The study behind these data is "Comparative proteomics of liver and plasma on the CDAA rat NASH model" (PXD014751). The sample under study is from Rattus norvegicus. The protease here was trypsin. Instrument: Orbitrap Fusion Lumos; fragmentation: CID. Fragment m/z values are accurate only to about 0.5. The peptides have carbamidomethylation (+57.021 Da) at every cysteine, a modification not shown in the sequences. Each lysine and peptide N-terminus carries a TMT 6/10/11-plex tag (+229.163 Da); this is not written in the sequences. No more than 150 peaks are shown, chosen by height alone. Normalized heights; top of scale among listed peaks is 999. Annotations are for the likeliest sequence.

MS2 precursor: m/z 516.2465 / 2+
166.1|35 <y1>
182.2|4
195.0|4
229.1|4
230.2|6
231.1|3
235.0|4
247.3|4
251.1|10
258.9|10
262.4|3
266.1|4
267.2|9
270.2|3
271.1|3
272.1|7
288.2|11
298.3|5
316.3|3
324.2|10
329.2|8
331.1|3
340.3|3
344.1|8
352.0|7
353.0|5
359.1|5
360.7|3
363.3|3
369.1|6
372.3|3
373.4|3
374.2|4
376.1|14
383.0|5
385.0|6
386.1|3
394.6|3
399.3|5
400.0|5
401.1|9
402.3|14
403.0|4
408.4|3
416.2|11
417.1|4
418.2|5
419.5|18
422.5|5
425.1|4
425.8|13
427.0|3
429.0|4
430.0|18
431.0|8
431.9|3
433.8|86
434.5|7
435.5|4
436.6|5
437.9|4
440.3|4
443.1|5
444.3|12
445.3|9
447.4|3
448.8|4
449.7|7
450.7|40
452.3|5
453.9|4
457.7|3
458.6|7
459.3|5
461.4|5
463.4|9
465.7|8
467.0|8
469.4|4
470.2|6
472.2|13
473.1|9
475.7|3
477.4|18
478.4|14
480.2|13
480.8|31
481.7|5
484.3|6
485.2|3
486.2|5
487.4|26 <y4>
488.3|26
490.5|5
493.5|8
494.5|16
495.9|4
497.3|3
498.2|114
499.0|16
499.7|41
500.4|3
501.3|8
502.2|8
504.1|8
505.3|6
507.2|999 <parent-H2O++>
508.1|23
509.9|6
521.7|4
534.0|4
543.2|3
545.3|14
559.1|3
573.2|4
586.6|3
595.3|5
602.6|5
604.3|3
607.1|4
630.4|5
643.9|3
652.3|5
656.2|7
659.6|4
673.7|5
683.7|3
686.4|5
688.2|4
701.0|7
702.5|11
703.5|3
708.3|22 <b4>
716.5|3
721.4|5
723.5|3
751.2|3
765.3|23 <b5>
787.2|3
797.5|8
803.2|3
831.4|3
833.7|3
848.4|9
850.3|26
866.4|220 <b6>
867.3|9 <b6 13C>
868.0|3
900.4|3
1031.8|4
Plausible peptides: {"AEDYGTF": "highly likely, 95%"}
Chemical formula: C44[13C]4H67N8[15N]O16; Theoretical neutral mass: 1030.4810 Da; Error: -2.5 ppm; Matched intensity: 53%; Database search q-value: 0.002; Stretches of unproven order: A1-D3